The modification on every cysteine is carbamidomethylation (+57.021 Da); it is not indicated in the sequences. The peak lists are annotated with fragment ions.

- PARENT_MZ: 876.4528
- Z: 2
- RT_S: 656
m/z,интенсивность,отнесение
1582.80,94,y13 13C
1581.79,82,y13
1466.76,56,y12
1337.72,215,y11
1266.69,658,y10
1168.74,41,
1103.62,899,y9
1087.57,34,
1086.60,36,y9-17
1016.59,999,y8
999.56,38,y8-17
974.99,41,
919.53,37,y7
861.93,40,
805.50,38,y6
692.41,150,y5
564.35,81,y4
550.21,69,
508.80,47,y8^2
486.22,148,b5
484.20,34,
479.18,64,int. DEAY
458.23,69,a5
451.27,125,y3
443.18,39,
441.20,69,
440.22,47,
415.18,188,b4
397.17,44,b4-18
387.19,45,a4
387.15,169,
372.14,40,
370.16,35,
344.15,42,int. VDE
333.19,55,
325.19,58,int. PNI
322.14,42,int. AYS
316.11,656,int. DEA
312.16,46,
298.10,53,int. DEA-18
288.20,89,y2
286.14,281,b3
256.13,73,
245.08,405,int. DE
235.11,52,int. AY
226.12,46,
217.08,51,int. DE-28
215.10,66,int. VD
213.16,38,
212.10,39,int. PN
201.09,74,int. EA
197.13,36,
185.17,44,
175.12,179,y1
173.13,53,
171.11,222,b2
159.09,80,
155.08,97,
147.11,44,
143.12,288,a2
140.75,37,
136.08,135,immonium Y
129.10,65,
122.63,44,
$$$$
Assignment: AVDEAYSPNIQLYIR
Conf.: near certain
Competing matches: none in contention
PTMs: none
Molecular formula: C79H122N20O25
Monoisotopic mass: 1750.8890 Da
Share of listed intensity explained: 83%
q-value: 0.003
From protein: Vitellogenin A (VgA, A0A1L5LBJ0)
Position in protein: 117-131
Observed mass: 1750.891 Da
Order taken from the database: A1-V2

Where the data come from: The sample: material: dried whole insect powder. Proteolysis: trypsin. Data acquired on Q Exactive HF.